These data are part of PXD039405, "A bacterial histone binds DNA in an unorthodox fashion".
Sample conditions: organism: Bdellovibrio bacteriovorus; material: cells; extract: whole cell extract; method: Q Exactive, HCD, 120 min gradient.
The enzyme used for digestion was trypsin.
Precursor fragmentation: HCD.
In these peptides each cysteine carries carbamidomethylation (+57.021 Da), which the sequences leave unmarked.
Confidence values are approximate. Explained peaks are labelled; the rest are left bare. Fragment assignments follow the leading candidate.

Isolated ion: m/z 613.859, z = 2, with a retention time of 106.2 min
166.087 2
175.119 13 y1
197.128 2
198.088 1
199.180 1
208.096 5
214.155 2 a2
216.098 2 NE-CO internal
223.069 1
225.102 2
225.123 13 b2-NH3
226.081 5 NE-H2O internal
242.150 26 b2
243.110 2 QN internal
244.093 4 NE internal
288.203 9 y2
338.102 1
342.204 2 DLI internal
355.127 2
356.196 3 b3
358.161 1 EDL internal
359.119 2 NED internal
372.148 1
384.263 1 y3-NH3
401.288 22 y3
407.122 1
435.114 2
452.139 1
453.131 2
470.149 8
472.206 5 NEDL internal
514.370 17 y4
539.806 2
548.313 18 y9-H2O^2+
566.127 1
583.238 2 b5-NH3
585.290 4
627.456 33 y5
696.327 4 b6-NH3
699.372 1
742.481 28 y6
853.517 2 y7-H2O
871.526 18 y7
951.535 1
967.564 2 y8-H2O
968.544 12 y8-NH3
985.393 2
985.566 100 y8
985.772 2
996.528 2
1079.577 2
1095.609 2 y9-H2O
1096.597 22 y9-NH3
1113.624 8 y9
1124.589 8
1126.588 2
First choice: IQNEDLIILR
Conf.: high
Modifications: none; Formula: C54H95N15O17; Calculated mass: 1225.7030 Da; Backbone bonds with an ion: 9 of 9; Protein match: Co-chaperonin GroES (groES, A0A1Z3N4Z0); Measured neutral mass: 1225.703 Da